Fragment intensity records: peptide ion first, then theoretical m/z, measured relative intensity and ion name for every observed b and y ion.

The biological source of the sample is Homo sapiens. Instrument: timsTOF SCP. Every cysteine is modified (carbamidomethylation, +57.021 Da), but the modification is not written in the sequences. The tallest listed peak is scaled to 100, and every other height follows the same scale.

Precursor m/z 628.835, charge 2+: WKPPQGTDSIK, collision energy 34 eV
315.1815: 88% = b2
347.2289: 47% = y3
412.2343: 49% = b3
462.2558: 50% = y4
620.3250: 50% = y6
748.3835: 53% = y7
845.4363: 38% = y8
942.4891: 100% = y9
997.4738: 43% = b9
1110.5579: 33% = b10

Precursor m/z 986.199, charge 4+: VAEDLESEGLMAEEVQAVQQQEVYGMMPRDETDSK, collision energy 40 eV
300.1554: 46% = b3
425.6987: 6% = y7^2+
528.2664: 46% = b5
633.7763: 54% = y11^2+
657.3090: 28% = b6
715.3079: 52% = y12^2+
829.3635: 80% = y14^2+
873.3836: 60% = b8
893.3928: 45% = y15^2+
930.4051: 46% = b9
947.4429: 24% = y8
957.4221: 18% = y16^2+
1021.4513: 79% = y17^2+
1043.4891: 31% = b10
1070.9855: 49% = y18^2+
1170.5333: 14% = y20^2+
1174.5297: 100% = b11
1384.6288: 6% = y24^2+

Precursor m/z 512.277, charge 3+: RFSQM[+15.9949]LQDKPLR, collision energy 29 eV
257.1790: 4% = y4^2+
304.1768: 32% = b2
314.6925: 47% = y5^2+
333.6550: 51% = b5^2+
385.2558: 46% = y3
513.3508: 100% = y4
519.2674: 53% = b4
624.3137: 47% = b10^2+
628.3777: 53% = y5
666.3028: 40% = b5
756.4363: 50% = y6
779.3869: 18% = b6
869.5203: 24% = y7
907.4454: 23% = b7
1016.5557: 34% = y8
1022.4724: 44% = b8

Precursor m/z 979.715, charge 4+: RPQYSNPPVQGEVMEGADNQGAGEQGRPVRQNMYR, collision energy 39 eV
520.2696: 52% = b9^2+
584.2989: 33% = b10^2+
632.3151: 25% = b5
677.3309: 43% = b12^2+
726.8651: 25% = b13^2+
746.3580: 52% = b6
792.3854: 38% = b14^2+
980.9796: 100% = y17^2+
1039.5320: 37% = b9
1099.5002: 10% = b20^2+
1102.5223: 20% = y20^2+
1256.5615: 16% = b24^2+

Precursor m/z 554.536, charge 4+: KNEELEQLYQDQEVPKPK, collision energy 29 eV
243.1452: 24% = b2
244.1656: 67% = y2
372.1821: 37% = b6^2+
372.1878: 9% = b3
372.2605: 55% = y3
436.2114: 33% = b7^2+
469.3133: 100% = y4
470.7585: 57% = y8^2+
492.7535: 32% = b8^2+
501.2303: 75% = b4
534.7878: 48% = y9^2+
568.3817: 45% = y5
614.3144: 68% = b5
616.3195: 47% = y10^2+
672.8615: 47% = y11^2+
697.4243: 33% = y6
736.8908: 28% = y12^2+
743.3570: 93% = b6
825.4829: 36% = y7
871.4156: 42% = b7
940.5098: 25% = y8
984.4996: 29% = b8
986.4866: 24% = b16^2+
1068.5684: 18% = y9
1147.5630: 27% = b9
1231.6317: 19% = y10
1390.6486: 8% = b11

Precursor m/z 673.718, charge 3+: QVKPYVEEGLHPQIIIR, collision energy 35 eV
228.1343: 20% = b2
288.2030: 34% = y2
356.2292: 21% = b3
370.2449: 51% = y6^2+
401.2871: 39% = y3
438.7743: 100% = y7^2+
514.3712: 57% = y4
523.8271: 26% = y9^2+
588.3484: 30% = y10^2+
640.8353: 56% = b11^2+
652.8697: 42% = y11^2+
689.3617: 16% = b12^2+
702.4039: 27% = y12^2+
739.4825: 72% = y6
783.9355: 56% = y13^2+
832.4620: 64% = y14^2+
844.4564: 33% = b7
876.5414: 26% = y7
896.5094: 48% = y15^2+
989.6255: 23% = y8
1046.6470: 13% = y9

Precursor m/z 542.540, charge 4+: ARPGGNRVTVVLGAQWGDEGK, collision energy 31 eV
333.1768: 49% = y3
346.1559: 49% = y6^2+
382.2197: 56% = b4
439.2412: 29% = b5
448.2038: 92% = y4
455.2543: 60% = b9^2+
504.7885: 34% = b10^2+
505.2253: 96% = y5
554.3227: 85% = b11^2+
610.8647: 69% = b12^2+
639.3755: 100% = b13^2+
674.8940: 87% = b14^2+
691.3046: 43% = y6
738.9233: 83% = b15^2+
819.3632: 53% = y7
890.4003: 49% = y8
947.4218: 30% = y9
1060.5059: 31% = y10

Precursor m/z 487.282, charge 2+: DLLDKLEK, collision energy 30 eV
229.1183: 63% = b2
276.1554: 45% = y2
389.2395: 72% = y3
517.3344: 51% = y4
632.3614: 100% = y5
698.4083: 40% = b6
745.4454: 94% = y6

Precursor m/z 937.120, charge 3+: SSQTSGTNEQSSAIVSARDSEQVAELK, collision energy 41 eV
303.1299: 52% = b3
404.1776: 83% = b4
460.2766: 22% = y4
491.2096: 12% = b5
548.2311: 40% = b6
623.3253: 50% = y11^2+
649.2787: 36% = b7
666.8413: 32% = y12^2+
763.3217: 37% = b8
772.9175: 66% = y14^2+
808.4361: 46% = y15^2+
851.9521: 43% = y16^2+
892.3643: 39% = b9
895.4681: 47% = y17^2+
959.4974: 20% = y18^2+
1024.0188: 100% = y19^2+
1081.0402: 30% = y20^2+
1131.5641: 47% = y21^2+
1160.0748: 42% = y22^2+
1203.5908: 46% = y23^2+
1254.1146: 64% = y24^2+

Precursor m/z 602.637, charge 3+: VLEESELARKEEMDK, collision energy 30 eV
213.1598: 23% = b2
262.1397: 30% = y2
393.1802: 15% = y3
471.2449: 26% = b4
503.7529: 41% = y8^2+
522.2228: 23% = y4
624.8163: 26% = y10^2+
651.2654: 22% = y5
668.3323: 22% = y11^2+
732.8536: 48% = y12^2+
779.3604: 19% = y6
797.3749: 100% = y13^2+
853.9169: 49% = y14^2+
935.4615: 19% = y7
1006.4986: 6% = y8

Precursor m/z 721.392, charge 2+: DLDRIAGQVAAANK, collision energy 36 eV
261.1557: 45% = y2
332.1928: 66% = y3
403.2299: 74% = y4
474.2671: 100% = y5
741.3890: 50% = b7
758.4155: 57% = y8
829.4526: 99% = y9
869.4476: 60% = b8
968.5160: 44% = b9
1039.5531: 55% = b10
1110.5902: 52% = b11
1181.6273: 44% = b12

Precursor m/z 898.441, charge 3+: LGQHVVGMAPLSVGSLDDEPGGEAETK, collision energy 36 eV
377.2031: 48% = y3
448.2402: 54% = y4
459.2142: 80% = y9^2+
495.7631: 72% = b10^2+
535.2987: 53% = b5
552.3051: 70% = b11^2+
574.2411: 36% = y11^2+
595.8212: 56% = b12^2+
630.7831: 48% = y12^2+
634.3043: 28% = y6
634.3671: 29% = b6
645.3553: 48% = b13^2+
673.8661: 53% = b14^2+
674.2991: 54% = y13^2+
691.3257: 36% = y7
691.3886: 21% = b7
702.8099: 48% = y14^2+
717.3821: 49% = b15^2+
752.3441: 38% = y15^2+
773.9241: 47% = b16^2+
788.3785: 40% = y8
795.8601: 48% = y16^2+
822.4291: 23% = b8
831.4376: 58% = b17^2+
888.9511: 46% = b18^2+
893.4662: 24% = b9
900.9285: 73% = y18^2+
917.4211: 48% = y9
936.4471: 70% = y19^2+
953.4724: 100% = b19^2+
1001.9988: 51% = b20^2+
1030.5095: 38% = b21^2+
1032.4480: 42% = y10
1103.6030: 39% = b11
1147.4750: 39% = y11
1190.6350: 37% = b12
1223.5814: 38% = b25^2+
1260.5590: 15% = y12
1347.5911: 33% = y13

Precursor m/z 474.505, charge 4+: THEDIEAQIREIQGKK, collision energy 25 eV
239.1139: 54% = b2
275.2078: 49% = y2
332.2292: 28% = y3
368.1565: 39% = b3
398.6772: 64% = b7^2+
429.7614: 64% = y7^2+
460.2878: 29% = y4
483.1834: 93% = b4
486.3035: 54% = y8^2+
550.3328: 72% = y9^2+
573.3719: 40% = y5
585.8513: 100% = y10^2+
596.2675: 80% = b5
597.2991: 25% = b10^2+
650.3726: 41% = y11^2+
661.8204: 37% = b11^2+
702.4145: 12% = y6
725.3101: 39% = b6
764.4281: 33% = y13^2+
796.3472: 40% = b7
897.4789: 35% = y15^2+
924.4058: 18% = b8

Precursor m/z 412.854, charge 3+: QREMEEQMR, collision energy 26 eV
306.1594: 57% = y2
414.2096: 75% = b3
434.2180: 100% = y3
545.2501: 60% = b4
554.7473: 22% = y8^2+
563.2606: 99% = y4
674.2927: 25% = b5
692.3032: 43% = y5
803.3352: 29% = b6